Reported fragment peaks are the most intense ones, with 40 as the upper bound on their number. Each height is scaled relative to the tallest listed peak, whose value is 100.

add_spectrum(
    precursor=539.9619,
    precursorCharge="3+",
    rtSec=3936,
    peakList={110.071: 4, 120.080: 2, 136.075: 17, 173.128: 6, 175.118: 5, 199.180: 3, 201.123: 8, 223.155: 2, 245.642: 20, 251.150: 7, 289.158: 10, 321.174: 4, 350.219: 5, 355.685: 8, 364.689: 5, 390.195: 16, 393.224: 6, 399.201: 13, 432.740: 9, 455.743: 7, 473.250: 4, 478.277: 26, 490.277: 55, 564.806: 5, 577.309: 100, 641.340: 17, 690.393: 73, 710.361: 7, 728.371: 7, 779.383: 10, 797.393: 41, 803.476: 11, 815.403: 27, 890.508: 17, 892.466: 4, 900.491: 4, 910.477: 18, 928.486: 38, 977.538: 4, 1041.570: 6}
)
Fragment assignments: 175.12 y1, 393.22 y3, 490.28 y4, 245.64 y4^2, 577.31 y5, 289.16 y5^2, 690.39 y6, 803.48 y7, 890.51 y8, 977.54 y9, 251.15 b2, 350.22 b3, 478.28 b4, 641.34 b5, 321.17 b5^2, 728.37 b6, 364.69 b6^2, 815.40 b7, 928.49 b8, 1041.57 b9, 564.81 b10^2, 473.25 y4-17, 710.36 b6-18, 355.69 b6-18^2, 797.39 b7-18, 399.20 b7-18^2, 910.48 b8-18, 455.74 b8-18^2, 223.16 a2, 900.49 a8, 173.13 int SL-28, 201.12 int SL, 110.07 immonium H, 120.08 immonium F, 136.08 immonium Y
Call: HLVQYSSLISPAFR (almost certain, 99%)
Modifications: none | Elemental formula: C75H116N20O20 | Calculated monoisotopic mass: 1616.8675 Da | Residues the ladder does not order: H1-L2, A12-F13

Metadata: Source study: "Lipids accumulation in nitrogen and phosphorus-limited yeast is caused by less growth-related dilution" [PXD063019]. The study's record names Yarrowia lipolytica and Rhodotorula toruloides. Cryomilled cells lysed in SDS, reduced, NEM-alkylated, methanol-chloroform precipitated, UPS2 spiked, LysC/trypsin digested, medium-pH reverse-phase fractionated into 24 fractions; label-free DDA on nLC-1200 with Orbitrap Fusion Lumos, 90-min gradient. Sample conditions: strain: IFO0880; material: cells; method: label-free data-dependent acquisition, Orbitrap Fusion Lumos. Protein digestion was performed with trypsin. The experiment used HCD for fragmentation.